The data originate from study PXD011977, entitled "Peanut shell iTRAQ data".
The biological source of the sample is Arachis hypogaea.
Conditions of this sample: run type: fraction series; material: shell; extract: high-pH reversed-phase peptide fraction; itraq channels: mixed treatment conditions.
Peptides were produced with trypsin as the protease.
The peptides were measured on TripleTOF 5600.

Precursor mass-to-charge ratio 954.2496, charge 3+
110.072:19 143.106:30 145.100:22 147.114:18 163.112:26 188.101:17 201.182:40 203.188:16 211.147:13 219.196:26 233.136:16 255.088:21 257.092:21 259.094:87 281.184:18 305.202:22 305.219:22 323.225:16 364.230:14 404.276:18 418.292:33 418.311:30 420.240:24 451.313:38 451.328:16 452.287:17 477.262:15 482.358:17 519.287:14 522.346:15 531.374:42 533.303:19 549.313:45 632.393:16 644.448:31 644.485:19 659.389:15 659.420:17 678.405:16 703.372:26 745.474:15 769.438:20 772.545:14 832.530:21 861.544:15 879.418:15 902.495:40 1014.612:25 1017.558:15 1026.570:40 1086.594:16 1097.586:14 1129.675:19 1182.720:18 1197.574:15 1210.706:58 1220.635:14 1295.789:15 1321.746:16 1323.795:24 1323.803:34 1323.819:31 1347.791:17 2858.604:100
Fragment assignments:
ion	m/z
y1+	451.313
y2+	522.346
y3+	659.420
y5+	902.495
y11++	769.438
b1+	420.240
b3+	632.393
b4+	745.474
b7+	1026.570
b8++	549.313
b9+	1210.706
b10+	1323.795
a10+	1295.789
imm H	110.072
ID: [+304.2054]-DLVLSHGALIPLLAQLNEHAK[+304.2054]
Est. probability: 70%
Other candidates: [+304.2054]-DLVLSHGALLPLLAQLNEHAK[+304.2054], 30%
The sequence fits with Ile and with Leu.